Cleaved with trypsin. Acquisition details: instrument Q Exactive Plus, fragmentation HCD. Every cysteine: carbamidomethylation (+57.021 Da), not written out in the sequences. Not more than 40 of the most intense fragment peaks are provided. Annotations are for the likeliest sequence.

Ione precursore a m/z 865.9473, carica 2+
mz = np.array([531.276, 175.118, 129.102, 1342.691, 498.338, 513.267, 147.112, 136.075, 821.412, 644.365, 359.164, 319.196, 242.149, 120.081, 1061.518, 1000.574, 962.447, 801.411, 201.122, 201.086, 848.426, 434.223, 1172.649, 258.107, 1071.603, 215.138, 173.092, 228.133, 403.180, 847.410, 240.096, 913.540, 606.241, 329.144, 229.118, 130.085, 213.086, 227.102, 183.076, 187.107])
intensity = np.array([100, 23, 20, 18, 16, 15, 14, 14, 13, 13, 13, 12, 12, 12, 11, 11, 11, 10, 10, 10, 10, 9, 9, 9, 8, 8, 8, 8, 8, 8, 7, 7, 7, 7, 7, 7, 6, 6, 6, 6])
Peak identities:
147.112 → y1 +K
319.196 → y3 +TA
434.223 → y4 +D
531.276 → y5 +P
644.365 → y6 +I
913.540 → y9 +GLV
1000.574 → y10 +S
1071.603 → y11 +A
1172.649 → y12 +T
201.086 → b2 +EA
129.102 → y1-H2O
130.085 → y1-NH3
201.122 → y2-NH3
513.267 → y5-H2O
183.076 → b2-H2O
173.092 → a2
213.086 → internal-PD
240.096 → internal-EQ-H2O
258.107 → internal-EQ
329.144 → internal-AEQ
First choice: EAEQTTASGLVIPDTAK
Confidence: 0.99
Modifications: none
Theoretical neutral mass: 1729.8734 Da
Error: +3.8 ppm
Bond coverage: 10 of 16
Cleavage: one end was not made by the enzyme
Order taken from the database: E1-A2, E3-T5, G9-V11, T15-A16